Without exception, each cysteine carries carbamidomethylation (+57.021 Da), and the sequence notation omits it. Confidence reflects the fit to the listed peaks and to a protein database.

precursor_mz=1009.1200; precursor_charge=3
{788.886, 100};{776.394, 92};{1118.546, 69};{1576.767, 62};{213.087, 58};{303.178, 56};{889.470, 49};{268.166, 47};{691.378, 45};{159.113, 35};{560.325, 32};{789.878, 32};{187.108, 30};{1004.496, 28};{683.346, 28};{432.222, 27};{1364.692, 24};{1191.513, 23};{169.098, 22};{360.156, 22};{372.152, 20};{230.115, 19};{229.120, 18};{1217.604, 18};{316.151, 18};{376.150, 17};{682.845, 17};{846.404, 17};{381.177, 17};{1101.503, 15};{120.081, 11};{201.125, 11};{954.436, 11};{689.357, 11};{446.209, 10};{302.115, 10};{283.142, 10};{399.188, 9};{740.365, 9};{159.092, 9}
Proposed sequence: VSVETQGDDWDTDPDFVNDISEKEQR via the M+1 peak [probable]
Monoisotopic mass: 3023.3268 Da
Share of listed intensity explained: 84%
Cleavages seen: 15 of 25
Protein match: Hematopoietic lineage cell-specific protein (HCLS1, P14317)
Species: Homo sapiens
Neutral mass: 3024.338 Da (M+1 peak)
Stretches of unproven order: V1-S2, V3-W10, D11-T12, Q25-R26
Labelled peaks:
303.178	y2
432.222	y3
560.325	y4
689.357	y5
776.394	y6
889.470	y7
1004.496	y8
1118.546	y9
1217.604	y10
1364.692	y11
682.845	y11++
740.365	y12++
1576.767	y13
788.886	y13++
846.404	y14++
954.436	y16++
187.108	b2
1101.503	y9-NH3
169.098	b2-H2O
268.166	b3-H2O
683.346	b7-H2O
159.113	a2
201.125	int(IS)
213.087	int(DP)
229.120	int(VE)
230.115	int(TQ)
302.115	int(DW)
316.151	int(SVE)
360.156	int(PDF)
120.081	imm. F
159.092	imm. W

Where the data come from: Taxonomy: Homo sapiens. Method used for fragmentation: HCD.